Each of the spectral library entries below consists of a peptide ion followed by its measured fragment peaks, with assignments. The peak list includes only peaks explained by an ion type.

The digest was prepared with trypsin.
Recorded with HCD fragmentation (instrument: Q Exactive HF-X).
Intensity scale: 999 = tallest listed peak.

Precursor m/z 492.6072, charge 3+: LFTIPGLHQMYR
104.055, 27 immonium M / 110.073, 53 immonium H /
120.083, 549 immonium F / 136.078, 29 immonium Y /
155.084, 71 internal-PG / 175.122, 66 y1+ /
187.147, 314 internal-TI-CO / 197.131, 65 internal-TI-H2O /
215.142, 77 internal-TI / 231.117, 34 internal-FT-H2O /
233.168, 379 a2+ / 249.127, 43 internal-FT /
261.164, 116 b2+ / 268.169, 44 internal-IPG /
338.187, 19 y2+ / 344.202, 81 b3-H2O+ /
362.214, 37 b3+ / 367.678, 87 y5++ /
405.231, 34 internal-PGLH / 424.224, 25 y6++ /
452.734, 65 y7++ / 469.230, 39 y3+ /
501.260, 999 y8++ / 557.805, 56 y9++ /
597.288, 103 y4+ / 734.350, 98 y5+ /
904.458, 64 y7+ / 1001.512, 345 y8+
Estimated probability: 99%

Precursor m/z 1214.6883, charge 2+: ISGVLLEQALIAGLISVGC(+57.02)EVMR
175.122, 95 y1+ / 244.133, 86 internal-SGV /
258.148, 43 b3+ / 306.164, 82 y2+ /
329.223, 132 a4+ / 356.225, 41 internal-LLE /
357.218, 286 b4+ / 405.232, 70 y3+ /
442.236, 54 internal-LEQA / 442.309, 99 a5+ /
452.293, 66 b5-H2O+ / 470.303, 322 b5+ /
555.397, 49 a6+ / 583.393, 138 b6+ /
694.308, 50 y5+ / 712.432, 107 b7+ /
751.332, 517 y6+ / 840.495, 101 b8+ /
850.400, 162 y7+ / 883.533, 50 a9+ /
893.521, 85 b9-H2O+ / 911.532, 424 b9+ /
937.434, 607 y8+ / 1024.618, 316 b10+ /
1050.521, 362 y9+ / 1137.704, 129 b11+ /
1163.610, 130 y10+ / 1220.630, 890 y11+ /
1265.756, 48 b13+ / 1266.765, 50 b13+ isotope /
1291.668, 999 y12+ / 1404.755, 409 y13+ /
1517.841, 295 y14+ / 1588.874, 183 y15+ /
1716.951, 122 y16+ / 1845.995, 100 y17+
Estimated probability: 99%